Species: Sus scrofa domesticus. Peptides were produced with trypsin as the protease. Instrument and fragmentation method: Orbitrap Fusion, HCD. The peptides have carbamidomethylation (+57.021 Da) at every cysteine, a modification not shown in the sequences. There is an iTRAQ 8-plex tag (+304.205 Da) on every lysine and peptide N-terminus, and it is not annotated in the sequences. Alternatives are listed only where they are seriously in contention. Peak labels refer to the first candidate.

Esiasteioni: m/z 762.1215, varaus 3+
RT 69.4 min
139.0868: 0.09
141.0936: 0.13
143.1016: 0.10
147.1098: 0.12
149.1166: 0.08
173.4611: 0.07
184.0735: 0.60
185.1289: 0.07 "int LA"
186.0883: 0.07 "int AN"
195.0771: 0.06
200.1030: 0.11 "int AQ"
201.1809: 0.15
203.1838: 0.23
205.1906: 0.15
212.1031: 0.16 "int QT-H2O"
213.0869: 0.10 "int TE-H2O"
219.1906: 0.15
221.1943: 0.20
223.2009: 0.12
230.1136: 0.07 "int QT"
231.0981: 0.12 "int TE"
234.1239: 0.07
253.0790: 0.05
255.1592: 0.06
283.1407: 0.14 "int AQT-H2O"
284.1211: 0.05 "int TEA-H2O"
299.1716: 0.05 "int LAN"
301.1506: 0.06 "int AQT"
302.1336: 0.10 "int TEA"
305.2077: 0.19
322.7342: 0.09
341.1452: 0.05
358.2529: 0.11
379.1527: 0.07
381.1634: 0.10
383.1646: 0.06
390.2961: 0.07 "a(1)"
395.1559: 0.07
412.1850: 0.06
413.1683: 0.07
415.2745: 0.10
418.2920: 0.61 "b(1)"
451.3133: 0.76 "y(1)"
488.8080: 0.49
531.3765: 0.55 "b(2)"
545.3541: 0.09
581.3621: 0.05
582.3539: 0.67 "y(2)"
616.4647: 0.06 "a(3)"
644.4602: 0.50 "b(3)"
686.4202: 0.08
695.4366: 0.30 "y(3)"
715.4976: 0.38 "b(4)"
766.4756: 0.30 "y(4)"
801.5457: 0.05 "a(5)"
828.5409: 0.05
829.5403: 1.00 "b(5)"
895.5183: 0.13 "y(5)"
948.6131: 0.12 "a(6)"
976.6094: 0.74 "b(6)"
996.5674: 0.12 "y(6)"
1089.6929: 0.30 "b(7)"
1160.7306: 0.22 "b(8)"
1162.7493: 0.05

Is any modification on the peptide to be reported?
No, none to report.

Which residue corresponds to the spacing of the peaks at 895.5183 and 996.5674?
Gap of 101.0491 observed, consistent with residue mass 101.0477 for threonine (T).

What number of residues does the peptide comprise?
It has 15 residues.

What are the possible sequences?
ILLANFLAQTEALMK
Match confidence: 0.99